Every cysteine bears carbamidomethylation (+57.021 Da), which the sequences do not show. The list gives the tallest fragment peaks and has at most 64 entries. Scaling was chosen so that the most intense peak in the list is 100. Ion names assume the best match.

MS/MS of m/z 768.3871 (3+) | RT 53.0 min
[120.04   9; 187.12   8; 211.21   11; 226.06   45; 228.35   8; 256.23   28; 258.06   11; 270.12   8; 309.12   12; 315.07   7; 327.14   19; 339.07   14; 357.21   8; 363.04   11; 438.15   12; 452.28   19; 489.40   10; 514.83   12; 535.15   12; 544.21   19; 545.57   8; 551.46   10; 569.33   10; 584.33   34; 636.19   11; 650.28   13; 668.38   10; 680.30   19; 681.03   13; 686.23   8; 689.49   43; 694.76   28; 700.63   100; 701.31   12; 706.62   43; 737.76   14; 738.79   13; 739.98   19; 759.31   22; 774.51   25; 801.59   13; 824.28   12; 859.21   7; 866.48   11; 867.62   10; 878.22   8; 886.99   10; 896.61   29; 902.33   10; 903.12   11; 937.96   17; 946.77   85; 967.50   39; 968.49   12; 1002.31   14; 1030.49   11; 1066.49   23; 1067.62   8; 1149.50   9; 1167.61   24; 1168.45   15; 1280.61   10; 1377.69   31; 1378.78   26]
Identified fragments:
  226.06 y3++
  700.63 y5
  801.59 y6
  902.33 y7
  1030.49 y8
  1167.61 y9
  584.33 y9++
  1280.61 y10
  1377.69 y11
  689.49 y11++
  774.51 y13++
  824.28 y14++
  946.77 y17++
  706.62 y19+++
  187.12 b2
  701.31 b14++
  1149.50 y9-H2O
  256.23 a3
  120.04 Imm-F
  1168.45 y9 isotope
  1378.78 y11 isotope
Hits:
#1 ADPQTGSVAVPIHQTTSYQFR	99%
Modified residues: none | Precursor mass error: +2.3 ppm | Intensity explained: 50% | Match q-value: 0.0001 | Residues whose order the peaks leave open: A1-D2, P3-Q4, T5-S7, A9-V10, S17-Y18, Q19-R21

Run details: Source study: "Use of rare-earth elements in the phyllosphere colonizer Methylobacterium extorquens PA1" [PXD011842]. The sample was taken from Methylorubrum extorquens PA1. Experimental condition: strain: PA1; material: bacterial cells; setting: in planta (Arabidopsis thaliana phyllosphere). Protease: trypsin. The fragmentation method was HCD, and the measurements were made on Orbitrap Fusion. Fragments were measured at unit resolution, so match them within 0.5 m/z.